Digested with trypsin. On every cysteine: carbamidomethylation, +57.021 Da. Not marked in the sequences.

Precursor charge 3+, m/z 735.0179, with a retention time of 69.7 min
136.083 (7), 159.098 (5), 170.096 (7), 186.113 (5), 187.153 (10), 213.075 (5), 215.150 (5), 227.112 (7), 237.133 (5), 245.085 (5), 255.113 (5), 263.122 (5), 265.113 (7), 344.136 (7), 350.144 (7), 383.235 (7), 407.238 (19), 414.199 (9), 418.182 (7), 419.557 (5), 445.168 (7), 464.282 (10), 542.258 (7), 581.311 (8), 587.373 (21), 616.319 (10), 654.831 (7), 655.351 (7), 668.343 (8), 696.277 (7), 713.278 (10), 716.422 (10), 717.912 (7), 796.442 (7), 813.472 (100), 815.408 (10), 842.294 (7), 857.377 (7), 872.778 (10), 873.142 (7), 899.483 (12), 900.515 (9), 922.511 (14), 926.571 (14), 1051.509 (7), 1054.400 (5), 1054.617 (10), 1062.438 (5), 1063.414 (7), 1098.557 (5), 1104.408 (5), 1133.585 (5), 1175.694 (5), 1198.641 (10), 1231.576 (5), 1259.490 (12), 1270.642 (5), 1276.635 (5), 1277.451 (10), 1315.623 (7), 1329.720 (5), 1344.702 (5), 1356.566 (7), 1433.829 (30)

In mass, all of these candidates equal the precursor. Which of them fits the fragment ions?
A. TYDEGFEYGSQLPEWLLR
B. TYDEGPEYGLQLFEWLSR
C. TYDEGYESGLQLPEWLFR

A: TYDEGFEYGSQLPEWLLR. Matched b and y ions by option: 13 for A, 2 for B and 3 for C.

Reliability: secure, 99%
Fragment matches: 237.133 = a2 | 245.085 = internal-DE | 265.113 = b2 | 350.144 = internal-EYG | 407.238 = y6²⁺ | 587.373 = y4 | 713.278 = b6 | 716.422 = y5 | 796.442 = y6-NH3 | 813.472 = y6 | 842.294 = b7 | 926.571 = y7 | 1051.509 = y17²⁺ | 1054.617 = y8 | 1062.438 = b9 | 1198.641 = y10 | 1259.490 = b11-H2O | 1277.451 = b11 | 1344.702 = y11-NH3